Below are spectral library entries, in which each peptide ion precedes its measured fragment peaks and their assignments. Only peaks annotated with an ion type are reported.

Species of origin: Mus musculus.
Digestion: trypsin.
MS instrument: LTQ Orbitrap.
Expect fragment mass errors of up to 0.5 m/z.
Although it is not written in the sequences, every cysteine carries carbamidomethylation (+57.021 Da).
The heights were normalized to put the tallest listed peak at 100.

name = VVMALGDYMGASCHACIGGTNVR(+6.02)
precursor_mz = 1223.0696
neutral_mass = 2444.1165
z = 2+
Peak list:
- 552.3, Intensität 16 y5
- 609.3, Intensität 68 y6
- 610.4, Intensität 14 y6 M+1
- 686.0, Intensität 12 b7
- 722.3, Intensität 34 y7
- 831.1, Intensität 8 b8-H2O
- 849.2, Intensität 11 b8
- 880.5, Intensität 77 y16++
- 882.3, Intensität 71 y8
- 883.4, Intensität 13 y8 M+1
- 953.3, Intensität 80 y9
- 954.4, Intensität 18 y9 M+1
- 980.3, Intensität 8 b9
- 1023.1, Intensität 42 y19++
- 1049.4, Intensität 8 y20-H2O++
- 1058.6, Intensität 32 y20++
- 1090.4, Intensität 55 y10
- 1091.5, Intensität 21 y10 M+1
- 1123.8, Intensität 33 y21++
- 1177.4, Intensität 14 b12-H2O
- 1250.4, Intensität 25 y11
- 1251.4, Intensität 11 y11 M+1
- 1337.4, Intensität 93 y12
- 1338.5, Intensität 34 y12 M+1
- 1408.4, Intensität 31 y13
- 1409.5, Intensität 17 y13 M+1
- 1465.5, Intensität 100 y14
- 1466.4, Intensität 53 y14 M+1
- 1492.4, Intensität 33 b14
- 1493.5, Intensität 17 b14 M+1
- 1563.4, Intensität 46 b15
- 1564.4, Intensität 23 b15 M+1
- 1579.6, Intensität 8 y15-NH3
- 1596.4, Intensität 57 y15
- 1597.5, Intensität 27 y15 M+1
- 1723.4, Intensität 23 b16
- 1741.5, Intensität 9 y16-H2O
- 1759.6, Intensität 68 y16
- 1760.6, Intensität 44 y16 M+1
- 1836.4, Intensität 53 b17
- 1837.5, Intensität 44 b17 M+1
- 1874.6, Intensität 9 y17
- 1893.5, Intensität 9 b18
- 1894.4, Intensität 9 b18 M+1
- 1931.6, Intensität 35 y18
$$$$
Probability correct: 99%

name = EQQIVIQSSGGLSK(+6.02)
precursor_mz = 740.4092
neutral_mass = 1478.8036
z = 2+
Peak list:
- 240.2, Intensität 11 y2
- 368.1, Intensität 34 b3-H2O
- 386.2, Intensität 4 b3
- 410.4, Intensität 6 y4
- 467.4, Intensität 14 y5
- 481.2, Intensität 52 b4-H2O
- 499.4, Intensität 6 b4
- 554.4, Intensität 17 y6
- 598.4, Intensität 15 b5
- 611.9, Intensität 6 y12++
- 641.5, Intensität 51 y7
- 711.4, Intensität 17 b6
- 731.2, Intensität 17 precursor-H2O++
- 752.4, Intensität 15 y8-NH3
- 769.5, Intensität 64 y8
- 839.3, Intensität 12 b7
- 882.6, Intensität 100 y9
- 908.4, Intensität 14 b8-H2O
- 926.5, Intensität 6 b8
- 981.7, Intensität 82 y10
- 1013.7, Intensität 4 b9
- 1094.6, Intensität 18 y11
- 1222.5, Intensität 25 y12 or b12-H2O
- 1240.9, Intensität 5 b12
$$$$
Probability correct: 99%